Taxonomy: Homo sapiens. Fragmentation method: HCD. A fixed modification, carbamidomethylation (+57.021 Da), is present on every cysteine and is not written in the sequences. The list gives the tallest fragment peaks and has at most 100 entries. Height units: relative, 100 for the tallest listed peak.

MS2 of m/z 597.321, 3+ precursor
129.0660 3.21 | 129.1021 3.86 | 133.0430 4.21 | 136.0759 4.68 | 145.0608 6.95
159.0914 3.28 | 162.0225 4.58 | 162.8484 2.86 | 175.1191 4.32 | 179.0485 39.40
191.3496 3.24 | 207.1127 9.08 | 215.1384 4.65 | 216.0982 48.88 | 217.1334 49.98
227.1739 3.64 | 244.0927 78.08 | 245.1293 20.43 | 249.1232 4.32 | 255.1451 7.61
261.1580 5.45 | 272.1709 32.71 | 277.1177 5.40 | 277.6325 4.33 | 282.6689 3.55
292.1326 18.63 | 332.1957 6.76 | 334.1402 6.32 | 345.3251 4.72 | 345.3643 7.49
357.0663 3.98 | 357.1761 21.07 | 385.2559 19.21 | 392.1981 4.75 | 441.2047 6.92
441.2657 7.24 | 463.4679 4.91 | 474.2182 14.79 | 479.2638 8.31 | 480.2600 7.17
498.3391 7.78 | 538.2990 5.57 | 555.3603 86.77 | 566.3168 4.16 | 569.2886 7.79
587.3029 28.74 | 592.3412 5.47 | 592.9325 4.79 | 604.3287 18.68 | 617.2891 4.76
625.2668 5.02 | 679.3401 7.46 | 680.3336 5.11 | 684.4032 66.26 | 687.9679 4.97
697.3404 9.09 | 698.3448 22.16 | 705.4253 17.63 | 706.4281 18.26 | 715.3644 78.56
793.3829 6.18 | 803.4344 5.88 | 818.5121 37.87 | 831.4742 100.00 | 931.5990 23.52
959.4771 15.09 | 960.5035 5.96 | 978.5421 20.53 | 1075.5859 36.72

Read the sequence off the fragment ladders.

With m/z 597.321 and charge 3+, the precursor has a neutral mass of 1788.941 Da.

y series (read from the C-terminus; start 19.018, water plus a proton):
y1 175.1191: +156.1013 = R
y2 272.1709: +97.0518 = P
y3 385.2559: +113.0850 = L/I
y4 498.3391: +113.0832 = L/I
y5 555.3603: +57.0212 = G
y6 684.4032: +129.0429 = E
y7 831.4742: +147.0710 = F
y8 978.5421: +147.0679 = F
y9 1075.5859: +97.0438 = P
Last y ion to whole peptide (MH+): 714.36 = a gap of unknown composition

b-ion ladder, read starting at the N-terminus, from a single proton (1.007):
b(n) 474.2182: +473.2109 = a gap of unknown composition
b(n) 587.3029: +113.0847 = L/I
b(n) 715.3644: +128.0615 = Q
b(n) 959.4771: +244.1127 = a mass that would fit F + P, or L/I + M

So far the sequence reads {473.2109}LQPFFEGLLPR, with masses in place of the unread parts. L = Leu or Ile.

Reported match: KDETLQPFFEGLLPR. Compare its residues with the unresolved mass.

Gap 473.2109 -> KDET (473.212)
The whole peptide comes to 1788.941 Da, against 1788.941 measured.

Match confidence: 99%
Fragment annotation: 175.1191 y1 | 215.1384 int. TL | 217.1334 int. PF-CO | 227.1739 int. LL | 245.1293 int. PF | 249.1232 int. FE-CO | 255.1451 y2-NH3 | 272.1709 y2 | 277.1177 int. FE | 334.1402 int. FEG | 385.2559 y3 | 392.1981 int. PFF | 474.2182 b4 | 498.3391 y4 | 538.2990 y9++ | 555.3603 y5 | 569.2886 b5-H2O | 587.3029 b5 | 684.4032 y6 | 715.3644 b6 | 831.4742 y7 | 959.4771 b8 | 978.5421 y8 | 1075.5859 y9